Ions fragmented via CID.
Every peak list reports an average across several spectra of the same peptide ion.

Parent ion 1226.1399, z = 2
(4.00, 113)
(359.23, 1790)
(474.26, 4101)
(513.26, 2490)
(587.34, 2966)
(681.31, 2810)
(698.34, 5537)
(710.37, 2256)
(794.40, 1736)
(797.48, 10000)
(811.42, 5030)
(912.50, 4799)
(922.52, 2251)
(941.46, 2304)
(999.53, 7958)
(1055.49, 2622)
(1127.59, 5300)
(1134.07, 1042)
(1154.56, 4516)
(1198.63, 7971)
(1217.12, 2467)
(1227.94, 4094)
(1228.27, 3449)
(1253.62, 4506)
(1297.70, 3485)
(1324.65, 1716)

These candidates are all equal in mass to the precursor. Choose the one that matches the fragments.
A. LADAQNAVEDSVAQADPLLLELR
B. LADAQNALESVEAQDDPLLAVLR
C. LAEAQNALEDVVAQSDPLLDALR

C; LAEAQNALEDVVAQSDPLLDALR. Count the b and y ions that match: 1 for A, 1 for B and 17 for C.

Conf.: near certain
Annotated peaks:
359.23	y3
474.26	y4
513.26	b5
587.34	y5
681.31	b7-NH3
698.34	b7
794.40	b8-NH3
797.48	y7
811.42	b8
912.50	y8
999.53	y9
1055.49	b10
1127.59	y10
1134.07	y21 2+
1154.56	b11
1198.63	y11
1217.12	parent-H2O 2+
1253.62	b12
1297.70	y12
1324.65	b13